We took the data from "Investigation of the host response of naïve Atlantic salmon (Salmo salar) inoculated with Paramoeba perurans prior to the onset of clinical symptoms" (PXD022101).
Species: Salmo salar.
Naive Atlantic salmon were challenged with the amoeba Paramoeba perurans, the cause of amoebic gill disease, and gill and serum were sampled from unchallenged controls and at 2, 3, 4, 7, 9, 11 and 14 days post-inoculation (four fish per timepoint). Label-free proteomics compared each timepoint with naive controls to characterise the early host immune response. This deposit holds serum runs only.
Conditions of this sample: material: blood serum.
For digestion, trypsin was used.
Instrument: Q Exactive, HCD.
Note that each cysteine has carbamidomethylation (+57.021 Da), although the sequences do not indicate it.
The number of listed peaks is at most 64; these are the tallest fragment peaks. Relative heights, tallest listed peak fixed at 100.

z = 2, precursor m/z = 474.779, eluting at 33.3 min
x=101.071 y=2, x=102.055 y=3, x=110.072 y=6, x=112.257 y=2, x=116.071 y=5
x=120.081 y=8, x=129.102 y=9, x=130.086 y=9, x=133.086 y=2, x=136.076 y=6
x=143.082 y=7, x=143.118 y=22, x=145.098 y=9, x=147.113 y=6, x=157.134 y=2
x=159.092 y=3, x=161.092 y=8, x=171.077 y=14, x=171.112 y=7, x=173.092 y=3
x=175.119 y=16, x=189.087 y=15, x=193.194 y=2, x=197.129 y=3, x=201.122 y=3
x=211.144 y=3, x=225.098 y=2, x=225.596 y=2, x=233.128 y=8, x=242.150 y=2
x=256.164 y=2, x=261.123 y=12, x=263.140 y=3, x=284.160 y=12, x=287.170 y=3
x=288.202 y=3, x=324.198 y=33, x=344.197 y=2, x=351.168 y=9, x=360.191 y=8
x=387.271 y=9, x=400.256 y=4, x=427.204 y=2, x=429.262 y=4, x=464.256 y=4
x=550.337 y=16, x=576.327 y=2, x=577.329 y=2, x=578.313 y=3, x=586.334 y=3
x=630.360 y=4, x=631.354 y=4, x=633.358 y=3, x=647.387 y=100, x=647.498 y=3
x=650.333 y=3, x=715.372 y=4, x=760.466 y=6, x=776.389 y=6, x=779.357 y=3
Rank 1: STIPYVLR - 99%
PTMs: none; Formula: C44H73N11O12; Calculated mass: 947.5440 Da; Bond coverage: 6 of 7; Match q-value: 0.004; Source protein: Fibrinogen gamma chain (fgg, A0A1S3RF10); Measured neutral mass: 947.543 Da; Termini: one end was not made by the enzyme
Ions assigned: 136.076 -> immonium Y, 161.092 -> a2, 171.077 -> b2-18, 175.119 -> y1, 189.087 -> b2, 211.144 -> int. IP, 233.128 -> int. PY-28, 261.123 -> int. PY, 263.140 -> int. YV, 284.160 -> b3-18, 288.202 -> y2, 324.198 -> y5(2+), 360.191 -> int. PYV, 387.271 -> y3, 550.337 -> y4, 630.360 -> y5-17, 647.387 -> y5, 760.466 -> y6